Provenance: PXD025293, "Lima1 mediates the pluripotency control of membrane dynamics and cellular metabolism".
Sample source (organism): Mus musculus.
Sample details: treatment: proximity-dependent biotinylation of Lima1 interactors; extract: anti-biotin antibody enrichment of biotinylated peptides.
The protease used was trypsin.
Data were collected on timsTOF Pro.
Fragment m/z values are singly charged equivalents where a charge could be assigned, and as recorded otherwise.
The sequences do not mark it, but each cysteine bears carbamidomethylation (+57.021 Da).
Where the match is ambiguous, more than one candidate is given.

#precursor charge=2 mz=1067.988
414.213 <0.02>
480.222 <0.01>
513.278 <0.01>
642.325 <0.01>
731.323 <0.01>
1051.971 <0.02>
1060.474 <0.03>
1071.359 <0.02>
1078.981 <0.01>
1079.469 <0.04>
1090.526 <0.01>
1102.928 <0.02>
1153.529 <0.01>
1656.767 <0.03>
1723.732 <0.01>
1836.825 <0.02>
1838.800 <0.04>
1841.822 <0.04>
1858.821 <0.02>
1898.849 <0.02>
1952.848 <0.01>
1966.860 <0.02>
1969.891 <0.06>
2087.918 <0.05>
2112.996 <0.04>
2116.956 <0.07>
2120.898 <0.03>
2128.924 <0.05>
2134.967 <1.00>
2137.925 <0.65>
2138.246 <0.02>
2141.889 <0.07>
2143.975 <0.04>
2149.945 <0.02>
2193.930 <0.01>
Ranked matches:
  YLHVEGGNFHASSQQWGAF, 90%
Elemental formula: C98H131N27O28 | Calculated monoisotopic mass: 2133.9657 Da | Backbone bonds with an ion: 8 of 18 | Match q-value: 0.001 | Taxon: Mus musculus | Termini: one end was not made by the enzyme | Order not shown by the fragments: Y1-L2, G6-Q15
Assigned peaks: 414.213 [b3], 480.222 [y4], 513.278 [b4], 642.325 [b5], 1841.822 [b16], 1858.821 [y17], 1898.849 [b17], 1952.848 [b18-17], 1969.891 [b18], 2134.967 [precursor]